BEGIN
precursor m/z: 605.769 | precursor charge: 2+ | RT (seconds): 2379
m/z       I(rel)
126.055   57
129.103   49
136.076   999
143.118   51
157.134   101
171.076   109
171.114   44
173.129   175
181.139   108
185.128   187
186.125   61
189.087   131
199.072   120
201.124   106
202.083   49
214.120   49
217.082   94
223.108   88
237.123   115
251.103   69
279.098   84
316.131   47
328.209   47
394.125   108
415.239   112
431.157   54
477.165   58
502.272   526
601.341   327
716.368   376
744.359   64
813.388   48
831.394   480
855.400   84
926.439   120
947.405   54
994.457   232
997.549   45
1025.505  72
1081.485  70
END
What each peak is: 181.14 = y1 | 328.21 = y2 | 415.24 = y3 | 502.27 = y4 | 601.34 = y5 | 716.37 = y6 | 831.39 = y7 | 994.46 = y8 | 1081.49 = y9 | 217.08 = b2 | 813.39 = y7-H2O | 199.07 = b2-H2O | 477.17 = b4-H2O | 189.09 = a2 | 223.11 = internal-SY-CO | 251.10 = internal-SY | 279.10 = internal-YD | 394.13 = internal-YDD | 136.08 = immonium Y
Possible identities: {"ESYDDVSSFR[Label:13C(6)]": "99%"}
Mods: a heavy SILAC label on R10 | Chemical formula: C45[13C]6H73N13O21 | Share of listed intensity explained: 71% | Bond coverage: 9 of 9 | Neutral mass: 1209.523 Da

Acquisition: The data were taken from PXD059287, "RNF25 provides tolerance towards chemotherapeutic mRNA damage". This sample is of Homo sapiens origin. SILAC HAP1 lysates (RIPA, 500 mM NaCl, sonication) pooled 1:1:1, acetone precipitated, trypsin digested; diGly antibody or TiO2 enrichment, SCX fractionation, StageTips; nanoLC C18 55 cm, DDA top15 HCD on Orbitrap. Sample details: strain: HAP1; material: cells; dose: 5 µM; time: 4 hours; extract: diGly (ubiquitin remnant) peptide enrichment. Proteolytic enzyme: trypsin. Which instrument and fragmentation? Q Exactive Plus and HCD.